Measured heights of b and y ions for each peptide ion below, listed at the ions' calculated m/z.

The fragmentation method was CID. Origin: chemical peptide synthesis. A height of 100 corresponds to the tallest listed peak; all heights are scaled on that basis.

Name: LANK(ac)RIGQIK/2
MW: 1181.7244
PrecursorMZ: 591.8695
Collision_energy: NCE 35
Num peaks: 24
185.128 3 b2+
260.197 24 y2+
299.171 8 b3+
357.735 6 y6++
369.735 7 b6++
388.255 3 y3+
398.245 3 b7++
442.787 7 y7++
445.277 34 y4+
462.275 41 b8++
469.277 9 b4+
499.809 63 y8++
518.817 13 b9++
535.327 48 y9++
558.361 19 y5+
625.378 31 b5+
714.462 16 y6+
738.462 31 b6+
795.484 17 b7+
884.568 9 y7+
923.542 100 b8+
998.611 16 y8+
1036.626 86 b9+
1069.648 2 y9+

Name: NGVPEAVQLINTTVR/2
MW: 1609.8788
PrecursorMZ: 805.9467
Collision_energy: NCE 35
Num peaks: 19
271.140 8 b3+
375.235 1 y3+
476.283 3 y4+
568.273 2 b6+
590.326 10 y5+
667.341 3 b7+
670.880 100 y12++
703.410 9 y6+
720.414 2 y13++
795.400 1 b8+
816.494 4 y7+
908.484 4 b9+
944.552 10 y8+
1021.568 7 b10+
1043.621 5 y9+
1114.658 3 y10+
1135.611 2 b11+
1236.658 2 b12+
1340.753 58 y12+

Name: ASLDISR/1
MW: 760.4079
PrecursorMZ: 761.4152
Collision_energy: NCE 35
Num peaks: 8
262.151 3 y2+
375.235 100 y3+
387.187 20 b4+
490.262 7 y4+
500.271 10 b5+
587.304 2 b6+
603.346 5 y5+
690.378 2 y6+

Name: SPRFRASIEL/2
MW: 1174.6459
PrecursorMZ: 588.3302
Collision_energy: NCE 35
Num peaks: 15
261.145 2 y2+
322.685 3 b5++
341.193 2 b3+
358.204 2 b6++
401.720 4 b7++
458.262 3 b8++
488.262 2 b4+
496.288 6 y8++
522.783 41 b9++
532.298 100 y5+
544.814 4 y9++
644.363 1 b5+
688.399 1 y6+
835.467 6 y7+
915.516 1 b8+

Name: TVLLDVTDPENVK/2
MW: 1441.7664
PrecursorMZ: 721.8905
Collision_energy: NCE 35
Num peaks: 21
246.181 2 y2+
314.207 19 b3+
360.224 4 y3+
427.292 15 b4+
489.267 1 y4+
542.318 19 b5+
565.290 2 y10++
586.320 71 y5+
621.832 54 y11++
641.387 39 b6+
701.346 66 y6+
742.435 19 b7+
802.394 100 y7+
857.461 38 b8+
901.463 35 y8+
1016.490 78 y9+
1083.557 6 b10+
1129.573 33 y10+
1197.600 7 b11+
1242.658 21 y11+
1296.668 20 b12+

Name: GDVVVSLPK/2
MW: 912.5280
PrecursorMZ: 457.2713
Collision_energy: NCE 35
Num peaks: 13
173.056 5 b2+
244.166 34 y2+
272.124 39 b3+
357.250 17 y3+
371.193 100 b4+
444.282 43 y4+
470.261 23 b5+
543.350 100 y5+
557.293 15 b6+
642.419 93 y6+
670.377 20 b7+
741.487 16 y7+
767.430 2 b8+

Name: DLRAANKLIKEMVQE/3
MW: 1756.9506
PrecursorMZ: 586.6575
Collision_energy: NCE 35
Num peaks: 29
228.632 2 b4++
229.118 2 b2+
276.119 6 y2+
375.187 7 y3+
385.219 7 b3+
441.761 15 b8++
456.257 5 b4+
495.270 6 y8++
498.303 17 b9++
506.228 4 y4+
527.294 6 b5+
559.318 9 y9++
562.351 9 b10++
616.339 6 y10++
626.872 6 b11++
635.271 5 y5+
641.337 7 b6+
651.858 1 y11++
687.376 2 y12++
692.392 20 b12++
741.927 96 b13++
763.365 9 y6+
765.427 8 y13++
769.432 13 b7+
805.956 100 b14++
876.450 13 y7+
882.516 2 b8+
989.534 4 y8+
995.600 3 b9+

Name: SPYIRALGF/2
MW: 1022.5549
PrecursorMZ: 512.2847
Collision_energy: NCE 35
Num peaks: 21
166.086 28 y1+
185.092 19 b2+
223.108 60 y2+
309.174 2 b5++
336.192 5 y3+
344.692 2 b6++
348.155 32 b3+
401.235 35 b7++
407.229 7 y4+
420.242 72 y7++
429.745 32 b8++
461.239 18 b4+
468.769 93 y8++
563.330 67 y5+
617.341 30 b5+
676.414 60 y6+
688.378 13 b6+
801.462 100 b7+
839.477 78 y7+
858.483 37 b8+
936.530 1 y8+

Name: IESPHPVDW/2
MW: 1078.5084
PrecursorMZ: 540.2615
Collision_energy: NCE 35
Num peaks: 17
205.097 11 y1+
243.134 46 b2+
320.124 11 y2+
330.166 6 b3+
419.193 2 y3+
427.219 2 b4+
438.217 6 b8++
483.719 3 y8++
516.245 26 y4+
564.278 21 b5+
653.304 17 y5+
661.330 1 b6+
750.357 15 y6+
760.399 11 b7+
837.389 100 y7+
875.426 23 b8+
966.432 8 y8+

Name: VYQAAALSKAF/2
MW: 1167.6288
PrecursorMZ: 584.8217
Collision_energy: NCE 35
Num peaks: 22
166.086 7 y1+
237.123 23 y2+
263.139 3 b2+
365.218 15 y3+
391.198 6 b3+
452.250 20 y4+
453.756 5 y9++
462.235 7 b4+
466.764 22 b9++
502.282 73 b10++
533.272 14 b5+
535.287 1 y10++
565.334 13 y5+
604.309 18 b6+
636.372 14 y6+
707.409 9 y7+
717.393 18 b7+
778.446 8 y8+
804.425 18 b8+
906.504 7 y9+
932.520 43 b9+
1003.557 100 b10+